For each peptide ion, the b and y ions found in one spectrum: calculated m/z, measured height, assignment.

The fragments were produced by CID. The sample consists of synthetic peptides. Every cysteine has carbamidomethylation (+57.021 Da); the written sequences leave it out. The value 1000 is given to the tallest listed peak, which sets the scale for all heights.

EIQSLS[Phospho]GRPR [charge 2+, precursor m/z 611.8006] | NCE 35
175.119 = 70 "y1"
243.134 = 60 "b2"
272.172 = 1000 "y2"
326.650 = 40 "y5++"
371.193 = 50 "b3"
383.192 = 30 "y6++"
426.708 = 110 "y7++"
428.273 = 90 "y3"
458.225 = 70 "b4"
476.218 = 50 "b8++"
485.294 = 650 "y4"
490.737 = 210 "y8++"
524.745 = 270 "b9++"
547.279 = 150 "y9++"
571.309 = 320 "b5"
652.293 = 670 "y5"
738.307 = 30 "b6"
765.377 = 180 "y6"
795.328 = 80 "b7"
852.409 = 330 "y7"
951.430 = 490 "b8"
980.467 = 90 "y8"
1048.482 = 60 "b9"
1093.551 = 40 "y9"

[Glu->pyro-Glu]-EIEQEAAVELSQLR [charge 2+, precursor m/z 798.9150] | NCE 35
288.203 = 180 "y2"
354.166 = 20 "b3"
416.262 = 330 "y3"
458.267 = 20 "y8++"
482.225 = 40 "b4"
503.294 = 680 "y4"
558.306 = 20 "y10++"
611.267 = 200 "b5"
616.378 = 320 "y5"
622.336 = 50 "y11++"
682.304 = 430 "b6"
686.857 = 50 "y12++"
743.399 = 20 "y13++"
745.420 = 1000 "y6"
753.341 = 790 "b7"
844.489 = 440 "y7"
852.410 = 700 "b8"
915.526 = 260 "y8"
981.452 = 310 "b9"
986.563 = 140 "y9"
1094.536 = 470 "b10"
1115.605 = 50 "y10"
1181.568 = 420 "b11"
1309.627 = 90 "b12"
1422.711 = 230 "b13"

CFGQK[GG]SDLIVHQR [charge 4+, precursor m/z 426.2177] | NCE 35
175.119 = 10 "y1"
220.622 = 50 "y3++"
270.156 = 60 "y4++"
294.171 = 10 "y7+++"
303.178 = 70 "y2"
308.106 = 90 "b2"
323.182 = 40 "y8+++"
326.698 = 70 "y5++"
365.128 = 50 "b3"
368.166 = 130 "b5++"
383.240 = 280 "y6++"
403.895 = 440 "y9+++"
440.236 = 400 "y3"
446.581 = 70 "y10+++"
465.588 = 470 "y11+++"
467.231 = 20 "b11+++"
469.195 = 40 "b7++"
484.270 = 1000 "y8++"
493.186 = 120 "b4"
509.917 = 130 "b12+++"
514.611 = 60 "y12+++"
525.737 = 60 "b8++"
539.305 = 160 "y4"
582.279 = 80 "b9++"
605.339 = 60 "y9++"
652.389 = 30 "y5"

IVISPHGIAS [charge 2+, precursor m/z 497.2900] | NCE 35
177.087 = 20 "y2"
213.160 = 330 "b2"
326.244 = 80 "b3"
391.214 = 390 "y8++"
409.250 = 20 "b8++"
413.276 = 30 "b4"
440.748 = 30 "y9++"
444.769 = 160 "b9++"
484.251 = 20 "y5"
581.304 = 70 "y6"
668.336 = 320 "y7"
781.420 = 1000 "y8"
817.493 = 60 "b8"
880.489 = 30 "y9"
888.530 = 40 "b9"

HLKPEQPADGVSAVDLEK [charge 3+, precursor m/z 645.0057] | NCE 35
251.150 = 190 "b2"
252.637 = 20 "y4++"
276.155 = 20 "y2"
367.203 = 60 "b6++"
379.245 = 40 "b3"
389.239 = 100 "y3"
415.730 = 60 "b7++"
451.248 = 240 "b8++"
459.251 = 10 "y9++"
476.298 = 20 "b4"
504.266 = 220 "y4"
508.762 = 770 "b9++"
537.272 = 100 "b10++"
586.807 = 640 "b11++"
600.809 = 720 "y12++"
603.335 = 130 "y5"
605.341 = 100 "b5"
630.323 = 130 "b12++"
664.838 = 20 "y13++"
665.841 = 70 "b13++"
674.372 = 190 "y6"
715.375 = 110 "b14++"
733.399 = 460 "b6"
761.404 = 1000 "y7"
772.889 = 190 "b15++"
777.886 = 110 "y15++"
829.431 = 50 "b16++"
830.452 = 30 "b7"
841.933 = 250 "y16++"
860.472 = 140 "y8"
893.952 = 120 "b17++"
898.475 = 160 "y17++"
901.489 = 20 "b8"
917.494 = 620 "y9"
1016.516 = 20 "b9"
1032.521 = 440 "y10"
1073.537 = 10 "b10"
1103.558 = 50 "y11"
1200.611 = 170 "y12"

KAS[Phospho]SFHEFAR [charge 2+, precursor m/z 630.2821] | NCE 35
200.139 = 190 "b2"
246.156 = 440 "y2"
301.123 = 130 "b5++"
330.167 = 70 "y5++"
367.138 = 260 "b3"
369.652 = 280 "b6++"
393.224 = 760 "y3"
403.701 = 200 "y6++"
434.173 = 130 "b7++"
447.217 = 180 "y7++"
454.170 = 30 "b4"
522.267 = 930 "y4"
530.716 = 910 "y8++"
543.226 = 180 "b9++"
566.235 = 1000 "y9++"
601.238 = 970 "b5"
659.326 = 560 "y5"
738.297 = 420 "b6"
806.394 = 340 "y6"
867.340 = 280 "b7"
893.426 = 810 "y7"
1014.408 = 50 "b8"
1060.425 = 170 "y8"
1085.445 = 160 "b9"
1131.462 = 150 "y9"

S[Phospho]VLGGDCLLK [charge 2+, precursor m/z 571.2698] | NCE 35
260.197 = 60 "y2"
267.074 = 150 "b2"
353.184 = 20 "y6++"
373.281 = 30 "y3"
380.158 = 460 "b3"
437.180 = 130 "b4"
438.236 = 230 "y8++"
494.201 = 40 "b5"
533.312 = 120 "y4"
609.228 = 40 "b6"
648.339 = 80 "y5"
705.360 = 300 "y6"
762.381 = 1000 "y7"
769.259 = 20 "b7"
875.466 = 410 "y8"
882.343 = 30 "b8"
995.427 = 70 "b9"

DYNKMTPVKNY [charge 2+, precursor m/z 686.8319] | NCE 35
279.098 = 140 "b2"
296.124 = 180 "y2"
361.198 = 10 "y6++"
393.140 = 50 "b3"
424.219 = 280 "y3"
425.692 = 60 "b7++"
426.718 = 50 "y7++"
475.226 = 50 "b8++"
490.765 = 20 "y8++"
521.235 = 120 "b4"
523.287 = 50 "y4"
539.273 = 160 "b9++"
547.787 = 220 "y9++"
596.295 = 380 "b10++"
620.340 = 1000 "y5"
629.318 = 890 "y10++"
652.276 = 260 "b5"
721.388 = 420 "y6"
753.324 = 680 "b6"
850.376 = 20 "b7"
852.428 = 280 "y7"
949.445 = 430 "b8"
980.523 = 140 "y8"
1077.540 = 630 "b9"
1094.566 = 90 "y9"